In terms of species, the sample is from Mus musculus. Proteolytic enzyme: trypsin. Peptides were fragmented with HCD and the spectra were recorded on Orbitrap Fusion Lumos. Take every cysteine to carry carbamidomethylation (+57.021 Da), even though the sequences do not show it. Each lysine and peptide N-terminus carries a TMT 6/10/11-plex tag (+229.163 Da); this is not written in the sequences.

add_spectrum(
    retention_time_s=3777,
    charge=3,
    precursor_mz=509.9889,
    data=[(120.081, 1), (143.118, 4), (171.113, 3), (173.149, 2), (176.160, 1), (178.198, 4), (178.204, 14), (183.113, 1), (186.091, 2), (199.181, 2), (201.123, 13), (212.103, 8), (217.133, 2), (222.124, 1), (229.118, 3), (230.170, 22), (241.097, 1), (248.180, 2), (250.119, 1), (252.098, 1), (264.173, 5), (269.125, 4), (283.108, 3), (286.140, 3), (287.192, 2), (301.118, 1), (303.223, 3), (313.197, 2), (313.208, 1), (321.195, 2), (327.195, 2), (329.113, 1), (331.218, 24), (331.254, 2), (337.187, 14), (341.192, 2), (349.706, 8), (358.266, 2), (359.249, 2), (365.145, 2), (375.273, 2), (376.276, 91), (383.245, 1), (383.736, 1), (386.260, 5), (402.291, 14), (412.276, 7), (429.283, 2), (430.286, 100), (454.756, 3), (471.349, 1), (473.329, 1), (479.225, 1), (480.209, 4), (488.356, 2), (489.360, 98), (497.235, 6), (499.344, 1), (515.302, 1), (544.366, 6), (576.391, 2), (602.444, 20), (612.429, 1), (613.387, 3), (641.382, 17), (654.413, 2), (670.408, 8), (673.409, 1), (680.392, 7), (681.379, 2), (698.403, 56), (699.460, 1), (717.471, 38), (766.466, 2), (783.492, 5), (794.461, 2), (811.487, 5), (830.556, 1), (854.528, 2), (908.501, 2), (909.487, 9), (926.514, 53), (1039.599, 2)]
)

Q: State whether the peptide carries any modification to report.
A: None.

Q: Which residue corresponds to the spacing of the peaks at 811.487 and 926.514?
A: Delta = 115.027; match: aspartate (D) (residue mass 115.027).

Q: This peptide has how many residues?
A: Its length is 10 residues.

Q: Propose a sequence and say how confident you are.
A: TVPNGLDILK
Estimated probability: 0.99

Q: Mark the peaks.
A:
  376.276 y_1
  489.360 y_2
  602.444 y_3
  717.471 y_4
  830.556 y_5
  331.218 b_1
  430.286 b_2
  641.382 b_4
  698.403 b_5
  811.487 b_6
  926.514 b_7
  1039.599 b_8
  358.266 y_1-H2O
  359.249 y_1-NH3
  471.349 y_2-H2O
  699.460 y_4-H2O
  412.276 b_2-H2O
  680.392 b_5-H2O
  681.379 b_5-NH3
  794.461 b_6-NH3
  908.501 b_7-H2O
  909.487 b_7-NH3
  303.223 a_1
  402.291 a_2
  499.344 a_3
  613.387 a_4
  670.408 a_5
  783.492 a_6
  143.118 internal GL-CO
  171.113 internal GL
  201.123 internal LD-CO
  212.103 internal PN
  229.118 internal LD
  269.125 internal PNG
  286.140 internal GLD
  497.235 internal PNGLD
  230.170 cleaved tag

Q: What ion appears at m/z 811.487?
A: The ion observed at m/z 811.487 is b_6. It represents the first 6 residues (TVPNGL), charge 1+.

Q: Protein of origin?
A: Glycogen debranching enzyme (Agl, F8VPN4), residues 1167 to 1176.

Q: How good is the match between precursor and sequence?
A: Theoretical m/z = 509.9885, thus error = +0.7 ppm.